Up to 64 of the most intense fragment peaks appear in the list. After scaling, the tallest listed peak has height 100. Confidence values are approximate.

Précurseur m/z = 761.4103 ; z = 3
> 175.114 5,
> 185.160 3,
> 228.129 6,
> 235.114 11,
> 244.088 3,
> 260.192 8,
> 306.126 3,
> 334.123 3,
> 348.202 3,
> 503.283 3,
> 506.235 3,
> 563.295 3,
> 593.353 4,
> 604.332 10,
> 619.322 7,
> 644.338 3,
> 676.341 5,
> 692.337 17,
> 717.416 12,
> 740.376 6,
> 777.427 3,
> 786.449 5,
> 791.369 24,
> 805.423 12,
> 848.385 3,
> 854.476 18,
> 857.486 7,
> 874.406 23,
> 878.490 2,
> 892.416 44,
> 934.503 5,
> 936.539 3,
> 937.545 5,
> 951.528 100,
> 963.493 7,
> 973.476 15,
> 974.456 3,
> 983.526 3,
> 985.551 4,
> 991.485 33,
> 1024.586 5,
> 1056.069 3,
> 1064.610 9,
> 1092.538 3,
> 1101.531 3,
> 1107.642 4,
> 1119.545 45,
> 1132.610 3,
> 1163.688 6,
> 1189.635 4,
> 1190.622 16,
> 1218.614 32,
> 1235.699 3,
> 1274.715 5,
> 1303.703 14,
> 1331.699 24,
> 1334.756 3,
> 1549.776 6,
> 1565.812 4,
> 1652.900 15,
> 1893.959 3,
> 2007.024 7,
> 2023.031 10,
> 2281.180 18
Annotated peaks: [(348.202, "int. IPH"), (503.283, "y4"), (506.235, "b4"), (563.295, "int. PHITN"), (604.332, "y5"), (619.322, "b5"), (676.341, "b6"), (692.337, "int. PHITNE"), (717.416, "y6"), (791.369, "b7"), (854.476, "y7"), (874.406, "b8-H2O"), (892.416, "b8"), (934.503, "y8-NH3"), (951.528, "y8"), (963.493, "a9"), (973.476, "b9-H2O"), (974.456, "b9-NH3"), (991.485, "b9"), (1064.610, "y9"), (1101.531, "b10-H2O"), (1119.545, "b10"), (1163.688, "y10"), (1190.622, "a11"), (1218.614, "b11"), (1274.715, "y11-NH3"), (1303.703, "a12"), (1331.699, "b12"), (1565.812, "b14"), (2023.031, "b18")]
Possible identities:
1) RGEYLGDTVQVIPHITNEIK (confidence 99%)
Modified residues: none; Monoisotopic mass: 2281.2066 Da; Precursor error: +1.1 ppm; Explained intensity: 74%; Backbone bonds with an ion: 14 of 19; Protein: CTP synthase (pyrG, A0ABY3ZAP3); Position in protein: 110-129; Observed mass: 2281.209 Da; Order not fixed by the main ion series: R1-Y4, N17-E18, I19-K20

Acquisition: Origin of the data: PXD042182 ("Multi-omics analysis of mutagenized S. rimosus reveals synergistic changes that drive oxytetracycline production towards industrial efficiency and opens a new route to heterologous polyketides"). The sample originates from Streptomyces rimosus subsp. rimosus. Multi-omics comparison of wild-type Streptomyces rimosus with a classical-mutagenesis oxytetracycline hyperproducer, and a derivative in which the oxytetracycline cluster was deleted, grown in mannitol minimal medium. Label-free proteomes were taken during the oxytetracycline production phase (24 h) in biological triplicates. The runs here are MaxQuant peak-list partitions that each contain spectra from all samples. Sample details: material: cells. enzyme=trypsin. The instrument in this experiment was Q Exactive HF. Fragment peaks have been charge-reduced to 1+ wherever their charge could be determined.